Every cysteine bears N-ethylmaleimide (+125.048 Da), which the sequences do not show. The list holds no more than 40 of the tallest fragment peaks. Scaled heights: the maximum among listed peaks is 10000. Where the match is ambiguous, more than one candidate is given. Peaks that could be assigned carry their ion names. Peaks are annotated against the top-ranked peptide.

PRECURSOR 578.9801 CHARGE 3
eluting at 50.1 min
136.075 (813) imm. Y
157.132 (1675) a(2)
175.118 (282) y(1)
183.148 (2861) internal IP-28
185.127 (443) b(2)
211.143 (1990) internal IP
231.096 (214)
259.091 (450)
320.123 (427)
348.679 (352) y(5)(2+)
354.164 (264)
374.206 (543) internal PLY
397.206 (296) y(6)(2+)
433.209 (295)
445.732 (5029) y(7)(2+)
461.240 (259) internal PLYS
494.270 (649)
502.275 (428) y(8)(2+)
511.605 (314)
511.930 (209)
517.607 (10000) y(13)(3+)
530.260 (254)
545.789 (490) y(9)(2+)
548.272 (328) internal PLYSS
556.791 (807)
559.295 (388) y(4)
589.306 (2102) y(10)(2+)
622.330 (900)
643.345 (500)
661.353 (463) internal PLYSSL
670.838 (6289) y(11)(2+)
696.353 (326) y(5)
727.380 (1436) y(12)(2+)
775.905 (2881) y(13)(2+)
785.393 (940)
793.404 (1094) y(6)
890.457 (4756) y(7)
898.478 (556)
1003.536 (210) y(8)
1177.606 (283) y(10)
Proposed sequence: AIPLYSSLPPHQQQR - very strong, 99%
PTMs: none | Elemental formula: C78H123N23O22 | Precursor mass error: -1.6 ppm | Explained intensity: 87% | Bonds covered: 11 of 14 | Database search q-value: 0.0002 | Precursor neutral mass: 1733.918 Da | Residues whose order the peaks leave open: A1-I2
Looks chimeric with: EELYQTFAR/2 at m/z 578.78, with b(2) 259.091, y(4) 494.270, y(5) 622.330, y(6) 785.393, y(7) 898.478

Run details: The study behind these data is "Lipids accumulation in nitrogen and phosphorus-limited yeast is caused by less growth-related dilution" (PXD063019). Species in the dataset: Yarrowia lipolytica and Rhodotorula toruloides. The peptides result from digestion with trypsin. These are HCD spectra.